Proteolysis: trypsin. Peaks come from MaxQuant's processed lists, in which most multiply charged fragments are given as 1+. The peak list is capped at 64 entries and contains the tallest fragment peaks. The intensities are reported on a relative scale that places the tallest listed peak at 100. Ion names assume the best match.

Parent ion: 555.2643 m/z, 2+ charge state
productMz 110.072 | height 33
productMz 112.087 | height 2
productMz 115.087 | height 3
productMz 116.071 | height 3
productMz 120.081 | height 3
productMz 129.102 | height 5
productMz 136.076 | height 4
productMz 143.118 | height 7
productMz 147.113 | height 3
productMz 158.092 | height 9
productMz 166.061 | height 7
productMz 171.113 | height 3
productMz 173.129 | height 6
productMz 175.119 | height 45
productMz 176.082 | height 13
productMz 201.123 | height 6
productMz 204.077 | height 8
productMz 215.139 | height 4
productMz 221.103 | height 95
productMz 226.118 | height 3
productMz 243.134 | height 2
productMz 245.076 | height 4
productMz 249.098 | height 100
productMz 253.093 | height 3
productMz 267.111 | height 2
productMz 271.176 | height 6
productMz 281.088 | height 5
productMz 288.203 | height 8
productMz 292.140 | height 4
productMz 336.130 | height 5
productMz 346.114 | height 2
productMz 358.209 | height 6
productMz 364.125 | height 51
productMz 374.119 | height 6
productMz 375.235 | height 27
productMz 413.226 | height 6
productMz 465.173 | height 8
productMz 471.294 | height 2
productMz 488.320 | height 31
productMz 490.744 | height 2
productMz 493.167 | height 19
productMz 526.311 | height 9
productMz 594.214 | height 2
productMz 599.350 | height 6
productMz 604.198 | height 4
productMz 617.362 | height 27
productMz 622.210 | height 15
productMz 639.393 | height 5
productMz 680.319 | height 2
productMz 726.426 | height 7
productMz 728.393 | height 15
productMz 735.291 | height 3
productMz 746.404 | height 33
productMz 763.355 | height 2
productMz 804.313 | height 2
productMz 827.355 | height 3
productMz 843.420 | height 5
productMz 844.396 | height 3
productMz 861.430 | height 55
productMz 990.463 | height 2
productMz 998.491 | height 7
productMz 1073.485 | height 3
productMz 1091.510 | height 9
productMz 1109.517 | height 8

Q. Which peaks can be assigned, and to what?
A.
175.119	y1 +R
288.203	y2 +L
375.235	y3 +S
488.320	y4 +L
617.362	y5 +E
746.404	y6 +E
861.430	y7 +D
998.491	y8 +H
249.098	b2 +[Gln->pyro-Glu]-QH
364.125	b3 +D
493.167	b4 +E
622.210	b5 +E
735.291	b6 +L
158.092	y1-NH3
271.176	y2-NH3
358.209	y3-NH3
471.294	y4-NH3
599.350	y5-H2O
728.393	y6-H2O
843.420	y7-H2O
490.744	y8-H2O 2+
346.114	b3-H2O
604.198	b5-H2O
804.313	b7-H2O
221.103	a2
336.130	a3
465.173	a4
594.214	a5
1109.517	precursor
173.129	internal LS-CO
201.123	internal LS
215.139	internal EL-CO
243.134	internal EL
245.076	internal DE
253.093	internal HD
374.119	internal DEE
110.072	immonium H
112.087	immonium R-NH3

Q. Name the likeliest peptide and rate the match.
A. [Gln->pyro-Glu]-QHDEELSLR
Est. probability: 99%

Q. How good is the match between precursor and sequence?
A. m/z (calc) = 555.2647; error = -0.8 ppm.